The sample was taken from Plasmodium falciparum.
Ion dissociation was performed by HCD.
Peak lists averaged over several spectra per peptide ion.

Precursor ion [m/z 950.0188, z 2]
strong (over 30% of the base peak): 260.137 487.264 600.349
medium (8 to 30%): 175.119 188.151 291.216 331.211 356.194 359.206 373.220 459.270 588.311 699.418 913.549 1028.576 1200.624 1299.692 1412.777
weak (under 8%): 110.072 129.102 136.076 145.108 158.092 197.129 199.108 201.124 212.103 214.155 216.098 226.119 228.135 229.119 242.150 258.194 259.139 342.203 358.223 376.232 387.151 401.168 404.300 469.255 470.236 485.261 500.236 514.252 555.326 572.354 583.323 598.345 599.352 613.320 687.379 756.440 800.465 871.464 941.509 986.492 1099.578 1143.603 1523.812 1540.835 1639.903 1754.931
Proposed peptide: (itraq4)-DVQIVGDDLLVTNPTR - 0.99
Molecular formula: C79[13C]3H139N22[15N]O28; Calculated mass: 1898.0231 Da; Cleavages seen: 14 of 15; Organism: Plasmodium falciparum; Order not shown by the fragments: P14-T15
Fragment annotation: b(3) at 487.26 | b(1) at 260.14 | b(4) at 600.35 | y(11) at 1200.62 | y(12) at 1299.69 | b(2) at 359.21 | y(8) at 913.55 | y(9) at 1028.58 | a(3) at 459.27 | y(3) at 373.22 | a(2) at 331.21 | b(12) at 1412.78 | y(5) at 588.31 | y(3)-17 at 356.19 | y(1) at 175.12 | b(5) at 699.42 | a(4) at 572.35 | whole tag at 145.11 | y(6) at 687.38 | y(10) at 1143.60 | b(3)-17 at 470.24 | y(7) at 800.47 | b(8) at 986.49 | internal-VQ at 228.14 | y(14)-17 at 1523.81 | b(9) at 1099.58 | y(14) at 1540.84 | b(7) at 871.46 | y(15) at 1639.90 | internal-PT at 199.11 | precursor-17^2 at 941.51 | internal-NP at 212.10 | internal-GDDL at 401.17 | internal-VT at 201.12 | b(4)-17 at 583.32 | b(3)-18 at 469.26 | b(6) at 756.44 | internal-QI at 242.15 | internal-TN at 216.10 | internal-QI-28 at 214.16 | internal-DL at 229.12 | y(2)-17 at 259.14 | y(1)-17 at 158.09 | internal-VGDD at 387.15 | internal-DLL at 342.20